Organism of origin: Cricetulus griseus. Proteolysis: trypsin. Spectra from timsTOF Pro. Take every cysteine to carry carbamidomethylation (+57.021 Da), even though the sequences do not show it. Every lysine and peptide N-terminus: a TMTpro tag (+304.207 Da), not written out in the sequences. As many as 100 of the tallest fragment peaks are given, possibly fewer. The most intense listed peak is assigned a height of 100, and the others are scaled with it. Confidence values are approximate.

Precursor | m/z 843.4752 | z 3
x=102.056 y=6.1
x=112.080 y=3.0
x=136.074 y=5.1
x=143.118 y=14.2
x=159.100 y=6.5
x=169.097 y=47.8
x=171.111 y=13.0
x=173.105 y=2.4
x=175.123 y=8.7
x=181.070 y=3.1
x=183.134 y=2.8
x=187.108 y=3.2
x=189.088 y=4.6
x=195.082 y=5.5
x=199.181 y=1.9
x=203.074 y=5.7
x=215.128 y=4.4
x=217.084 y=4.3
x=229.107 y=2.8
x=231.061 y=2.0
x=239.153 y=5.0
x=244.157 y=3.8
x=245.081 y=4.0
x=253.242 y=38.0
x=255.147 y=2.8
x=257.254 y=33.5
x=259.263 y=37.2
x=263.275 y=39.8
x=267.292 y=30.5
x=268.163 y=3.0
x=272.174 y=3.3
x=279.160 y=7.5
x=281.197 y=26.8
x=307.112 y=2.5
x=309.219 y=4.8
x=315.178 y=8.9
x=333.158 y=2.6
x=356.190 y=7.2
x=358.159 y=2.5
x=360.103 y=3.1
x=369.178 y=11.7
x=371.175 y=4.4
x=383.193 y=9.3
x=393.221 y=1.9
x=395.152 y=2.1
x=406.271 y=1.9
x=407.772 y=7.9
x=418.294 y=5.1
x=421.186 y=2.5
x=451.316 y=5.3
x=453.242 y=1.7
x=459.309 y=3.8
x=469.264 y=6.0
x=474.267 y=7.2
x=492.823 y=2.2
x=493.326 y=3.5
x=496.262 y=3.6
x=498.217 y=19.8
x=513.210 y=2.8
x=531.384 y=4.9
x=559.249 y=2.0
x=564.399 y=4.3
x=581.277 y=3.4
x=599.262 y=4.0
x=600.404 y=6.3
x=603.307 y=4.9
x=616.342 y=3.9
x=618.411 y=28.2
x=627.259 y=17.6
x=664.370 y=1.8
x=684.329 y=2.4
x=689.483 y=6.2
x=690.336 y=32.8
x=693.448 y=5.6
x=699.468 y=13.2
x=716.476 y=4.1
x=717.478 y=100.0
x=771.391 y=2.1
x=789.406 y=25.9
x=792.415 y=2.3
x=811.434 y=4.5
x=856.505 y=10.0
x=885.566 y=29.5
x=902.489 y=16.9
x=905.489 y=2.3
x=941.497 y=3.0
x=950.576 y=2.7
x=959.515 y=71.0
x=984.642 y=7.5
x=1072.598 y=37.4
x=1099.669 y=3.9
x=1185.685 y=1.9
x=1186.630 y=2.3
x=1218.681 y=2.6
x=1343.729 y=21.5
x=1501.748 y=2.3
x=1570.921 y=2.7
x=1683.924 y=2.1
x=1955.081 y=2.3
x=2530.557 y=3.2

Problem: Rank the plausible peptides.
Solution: {"ILSVPAVDDEILGLVSETTPR": "99%"}

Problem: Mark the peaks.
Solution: 717.478 is b4; 959.515 is y9; 169.097 is internal PA; 1072.598 is y10; 690.336 is y6; 885.566 is b6; 618.411 is b3; 789.406 is y7; 1343.729 is b10; 498.217 is internal PAVDD; 627.259 is internal PAVDDE; 902.489 is y8; 143.118 is internal AV-CO; 699.468 is b4-H2O; 171.111 is internal AV; 383.193 is internal PAVD; 984.642 is b7; 474.267 is y4; 356.190 is y3-NH3; 600.404 is b3-H2O; 689.483 is a4; 102.056 is E immonium; 418.294 is b1; 603.307 is y5; 531.384 is b2; 1099.669 is b8; 272.174 is y2; 187.108 is internal SV; 360.103 is internal DDE; 268.163 is internal VPA; 941.497 is y9-H2O; 255.147 is y2-NH3; 358.159 is internal DEI; 771.391 is y7-H2O; 231.061 is internal DD; 1185.685 is y11

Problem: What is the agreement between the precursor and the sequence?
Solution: The m/z calculates to 843.4763, so the error is -1.3 ppm.

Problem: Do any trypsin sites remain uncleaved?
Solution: None were missed.

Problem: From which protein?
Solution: Lamina-associated polypeptide 2, isoforms beta/delta/epsilon/gamma (H671_1g3499, A0A061ILB0), residues 528 to 548; it is shared, with other genes numbering 2.

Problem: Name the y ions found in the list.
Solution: y2, y4, y5, y6, y7, y8, y9, y10 and y11.